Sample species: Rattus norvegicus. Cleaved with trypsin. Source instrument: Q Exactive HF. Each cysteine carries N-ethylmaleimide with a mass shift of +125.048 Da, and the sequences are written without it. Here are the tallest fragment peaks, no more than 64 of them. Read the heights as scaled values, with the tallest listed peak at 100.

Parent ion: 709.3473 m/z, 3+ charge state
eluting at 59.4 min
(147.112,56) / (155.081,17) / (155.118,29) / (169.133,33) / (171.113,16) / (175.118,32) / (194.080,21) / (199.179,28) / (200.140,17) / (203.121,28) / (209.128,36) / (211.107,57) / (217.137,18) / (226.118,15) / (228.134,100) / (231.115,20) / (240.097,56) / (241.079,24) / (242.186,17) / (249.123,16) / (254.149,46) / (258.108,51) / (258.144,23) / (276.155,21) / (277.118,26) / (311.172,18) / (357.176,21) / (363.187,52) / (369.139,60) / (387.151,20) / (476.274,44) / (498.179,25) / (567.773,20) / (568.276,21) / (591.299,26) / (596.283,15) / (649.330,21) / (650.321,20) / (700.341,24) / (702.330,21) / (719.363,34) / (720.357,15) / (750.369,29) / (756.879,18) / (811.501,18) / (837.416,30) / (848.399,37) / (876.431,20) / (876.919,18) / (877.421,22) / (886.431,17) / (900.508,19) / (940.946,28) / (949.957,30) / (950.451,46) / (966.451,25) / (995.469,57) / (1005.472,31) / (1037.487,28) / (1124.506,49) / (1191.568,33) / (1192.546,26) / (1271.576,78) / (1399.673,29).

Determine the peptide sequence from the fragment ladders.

Precursor record: m/z 709.3473 | charge 3+ | neutral mass 2125.020 Da.

y series (read from the C-terminus; start 19.018, water plus a proton):
y1 147.112: +128.094 = K
y2 276.155: +129.043 = E
y3 363.187: +87.032 = S
y4 476.274: +113.087 = L/I
y5 591.299: +115.025 = D
y6 719.363: +128.064 = Q
y7 848.399: +129.036 = E
y8 995.469: +147.070 = F
y9 1124.506: +129.037 = E
y10 1271.576: +147.070 = F
y11 1399.673: +128.097 = K
Taking the last y ion from MH+ leaves 726.35 = a gap that this step does not resolve

b ladder as read from the N-terminus, with a proton (1.007) as the base:
b2 228.134: +227.127 = a gap (could be A + R, or L/I + N, or Q + V, in either order)
b3 357.176: +129.042 = E

From b 357.176, y 1399.673 and the neutral mass: 370.19 = a gap that this step does not resolve

Sequence with mass gaps: [227.127 Da]E[370.19 Da]KFEFEQDLSEK. Mass does not tell L from I, so L stands for either.

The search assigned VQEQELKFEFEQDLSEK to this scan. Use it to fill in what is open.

VQ accounts for the 227.127 gap (calc. 227.127).
QEL accounts for the 370.19 gap (calc. 370.185).
Whole peptide: calculated 2125.022 Da, measured 2125.020.

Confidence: confident
Marked peaks:
  147.112 y1
  200.140 a2
  211.107 b2-NH3
  228.134 b2
  240.097 int(QE-H2O)
  242.186 int(LK)
  249.123 int(FE-CO)
  258.108 int(QE)
  258.144 y2-H2O
  276.155 y2
  277.118 int(FE)
  357.176 b3
  363.187 y3
  369.139 int(EQE-H2O)
  387.151 int(EQE)
  476.274 y4
  591.299 y5
  700.341 y11++
  702.330 y6-NH3
  719.363 y6
  756.879 y12++
  848.399 y7
  876.431 y14-H2O++
  876.919 y14-NH3++
  877.421 y14-NH3++ M+1
  940.946 y15-H2O++
  949.957 y15++
  950.451 y15++ M+1
  995.469 y8
  1005.472 y16-NH3++
  1124.506 y9
  1271.576 y10
  1399.673 y11